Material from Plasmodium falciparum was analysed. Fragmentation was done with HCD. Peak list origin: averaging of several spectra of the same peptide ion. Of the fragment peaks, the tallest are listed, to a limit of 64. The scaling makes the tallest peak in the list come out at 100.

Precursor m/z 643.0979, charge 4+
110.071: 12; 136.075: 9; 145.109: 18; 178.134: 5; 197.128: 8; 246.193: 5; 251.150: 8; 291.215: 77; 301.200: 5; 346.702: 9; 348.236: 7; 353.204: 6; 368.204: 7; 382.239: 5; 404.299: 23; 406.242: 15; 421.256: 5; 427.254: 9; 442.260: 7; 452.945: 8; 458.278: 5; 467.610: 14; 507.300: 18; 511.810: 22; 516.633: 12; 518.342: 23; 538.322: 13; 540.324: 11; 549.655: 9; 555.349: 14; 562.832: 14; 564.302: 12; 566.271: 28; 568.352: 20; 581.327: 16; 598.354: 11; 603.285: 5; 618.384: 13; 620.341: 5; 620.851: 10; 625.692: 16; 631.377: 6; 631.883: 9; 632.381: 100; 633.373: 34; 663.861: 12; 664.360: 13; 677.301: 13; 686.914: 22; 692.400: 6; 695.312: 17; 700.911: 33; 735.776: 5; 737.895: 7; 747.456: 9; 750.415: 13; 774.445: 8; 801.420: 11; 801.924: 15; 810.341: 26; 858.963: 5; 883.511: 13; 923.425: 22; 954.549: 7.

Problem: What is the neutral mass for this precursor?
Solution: Mass (neutral) 2568.362 Da, computed as (m/z − 1.00728) × 4.

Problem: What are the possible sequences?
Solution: (itraq4)-YLITDK(itraq4)IQHFVLDEC(cam)DK(itraq4) (prob. 0.99)

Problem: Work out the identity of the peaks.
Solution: immonium H (110.071), immonium Y (136.075), tag ion (145.109), y1 (291.215), y2 (406.242), b2 (421.256), b9+++ (467.610), b6++ (511.810), b10+++ (516.633), b11+++ (549.655), y3 (566.271), b7++ (568.352), b13+++ (625.692), b8++ (632.381), y4-H2O (677.301), b9-NH3++ (692.400), y4 (695.312), b9++ (700.911), b5 (750.415), b10++ (774.445), y5 (810.341), y6 (923.425)

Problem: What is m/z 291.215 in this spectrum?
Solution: m/z 291.215 represents y1, namely the last residue (K), charge 1+.

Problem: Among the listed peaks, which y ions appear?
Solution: y1, y2, y3, y4, y5 and y6.

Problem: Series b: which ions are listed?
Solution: b2, b5, b6, b7, b8, b9, b10, b11 and b13.